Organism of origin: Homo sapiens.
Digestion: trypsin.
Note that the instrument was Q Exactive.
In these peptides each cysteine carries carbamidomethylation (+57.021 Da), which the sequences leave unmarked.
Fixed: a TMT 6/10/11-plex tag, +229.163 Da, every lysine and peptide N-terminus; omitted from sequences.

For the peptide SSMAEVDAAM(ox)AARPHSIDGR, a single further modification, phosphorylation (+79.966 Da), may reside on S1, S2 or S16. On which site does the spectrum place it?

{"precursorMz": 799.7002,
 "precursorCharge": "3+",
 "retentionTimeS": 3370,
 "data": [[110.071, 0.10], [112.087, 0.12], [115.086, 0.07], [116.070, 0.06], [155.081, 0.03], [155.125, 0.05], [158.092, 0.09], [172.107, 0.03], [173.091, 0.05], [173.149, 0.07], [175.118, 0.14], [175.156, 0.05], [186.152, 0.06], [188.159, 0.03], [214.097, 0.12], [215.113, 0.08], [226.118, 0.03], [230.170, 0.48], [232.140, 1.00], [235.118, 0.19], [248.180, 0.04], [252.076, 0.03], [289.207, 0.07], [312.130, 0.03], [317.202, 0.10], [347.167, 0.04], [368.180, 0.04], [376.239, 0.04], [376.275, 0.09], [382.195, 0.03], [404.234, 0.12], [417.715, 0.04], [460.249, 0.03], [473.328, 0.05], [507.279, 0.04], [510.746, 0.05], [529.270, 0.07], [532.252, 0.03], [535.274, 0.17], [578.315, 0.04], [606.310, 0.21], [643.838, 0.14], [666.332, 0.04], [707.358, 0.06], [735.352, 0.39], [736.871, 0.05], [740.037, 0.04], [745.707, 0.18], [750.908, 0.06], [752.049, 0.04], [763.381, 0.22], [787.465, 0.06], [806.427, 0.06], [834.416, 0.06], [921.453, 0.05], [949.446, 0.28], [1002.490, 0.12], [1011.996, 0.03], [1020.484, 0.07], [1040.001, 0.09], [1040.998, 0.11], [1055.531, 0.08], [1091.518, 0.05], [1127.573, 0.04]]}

Modification at S16 explains b4 at 606.310, b5 at 735.352 and b7 at 949.446; modification at S2 does not. The signal assigned to b4 at 606.310, b5 at 735.352 and b7 at 949.446 is compatible with S16 and not with S1. Localized to S16: SSMAEVDAAM(ox)AARPHS(ph)IDGR.

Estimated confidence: almost certain, 99%
Assignments: 110.07 -> immonium H, 112.09 -> immonium R-NH3, 158.09 -> y1-NH3, 175.12 -> y1, 215.11 -> y2-NH3, 230.17 -> whole tag, 232.14 -> y2, 235.12 -> internal PH, 289.21 -> a1, 317.20 -> b1, 347.17 -> y3, 376.24 -> a2, 382.20 -> y7-H3PO4^2, 404.23 -> b2, 460.25 -> y4, 507.28 -> a3, 529.27 -> y5-H3PO4, 535.27 -> b3, 578.32 -> a4, 606.31 -> b4, 666.33 -> y6-H3PO4, 707.36 -> a5, 735.35 -> b5, 763.38 -> y7-H3PO4, 806.43 -> a6, 834.42 -> b6, 921.45 -> a7, 949.45 -> b7, 1020.48 -> b8, 1091.52 -> b9